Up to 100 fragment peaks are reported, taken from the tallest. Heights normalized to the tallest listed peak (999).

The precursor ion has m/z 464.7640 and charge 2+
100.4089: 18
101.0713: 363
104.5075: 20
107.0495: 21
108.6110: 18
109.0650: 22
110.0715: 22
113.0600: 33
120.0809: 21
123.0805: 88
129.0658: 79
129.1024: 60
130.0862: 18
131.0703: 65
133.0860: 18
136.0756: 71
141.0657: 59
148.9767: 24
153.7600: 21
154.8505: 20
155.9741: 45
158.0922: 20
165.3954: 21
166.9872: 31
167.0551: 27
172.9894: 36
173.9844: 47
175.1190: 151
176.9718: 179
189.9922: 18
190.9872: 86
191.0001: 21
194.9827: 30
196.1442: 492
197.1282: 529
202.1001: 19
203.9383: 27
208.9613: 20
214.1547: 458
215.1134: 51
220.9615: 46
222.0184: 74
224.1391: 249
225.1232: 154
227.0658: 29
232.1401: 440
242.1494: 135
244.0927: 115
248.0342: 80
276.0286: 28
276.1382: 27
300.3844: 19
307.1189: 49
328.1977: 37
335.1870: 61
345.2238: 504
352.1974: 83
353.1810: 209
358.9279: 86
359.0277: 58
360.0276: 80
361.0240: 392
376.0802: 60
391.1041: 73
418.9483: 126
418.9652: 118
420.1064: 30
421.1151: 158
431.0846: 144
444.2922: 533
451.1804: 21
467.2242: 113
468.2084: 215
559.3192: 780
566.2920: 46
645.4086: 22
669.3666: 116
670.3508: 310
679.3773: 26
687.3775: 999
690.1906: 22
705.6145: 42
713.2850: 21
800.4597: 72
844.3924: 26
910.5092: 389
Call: QLQDVLGR
Match probability: 99%
Molecular formula: C39H69N13O13
Theoretical neutral mass: 927.5138 Da
Error: -0.4 ppm
Explained intensity: 58%
Bond coverage: 7 of 7
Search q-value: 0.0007
Organism: Synechocystis sp.
Order not shown by the fragments: none
Assigned peaks: 687.3775 (y6), 559.3192 (y5), 444.2922 (y4), 345.2238 (y3), 214.1547 (a2), 232.1401 (y2), 101.0713 (a1), 670.3508 (y6-17), 224.1391 (b2-18), 468.2084 (b4-17), 353.1810 (b3-17), 225.1232 (b2-17), 175.1190 (y1), 242.1494 (b2), 669.3666 (y6-18), 244.0927 (internal-QD), 467.2242 (b4-18), 352.1974 (b3-18), 800.4597 (y7), 335.1870 (y6-18^2), 215.1134 (y2-17), 566.2920 (b5-18), 328.1977 (y3-17), 679.3773 (b6-18), 158.0922 (y1-17)

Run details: Sample from Synechocystis sp. PCC 6803. The study combined ribosome profiling and deep proteomics to identify nested genes in the cyanobacterium Synechocystis sp. PCC 6803. FLAG-tagged proteins, including nested-gene products and their host-gene products, with sfGFP-FLAG as control, were expressed from a rhamnose-inducible plasmid and subjected to anti-FLAG co-immunoprecipitation in triplicate. Recorded for this sample: strain: PCC 6803 wild type; material: cells; genotype: wild type carrying rhamnose-inducible FLAG-tagged protein plasmid; medium: CD medium, high-density cultivation; time: 24 h after rhamnose induction; extract: anti-FLAG co-immunoprecipitation eluate. Digestion: trypsin. Tandem mass spectra were obtained on Q Exactive HF. The peak lists were processed by MaxQuant, which moves fragments of known charge to their 1+ m/z.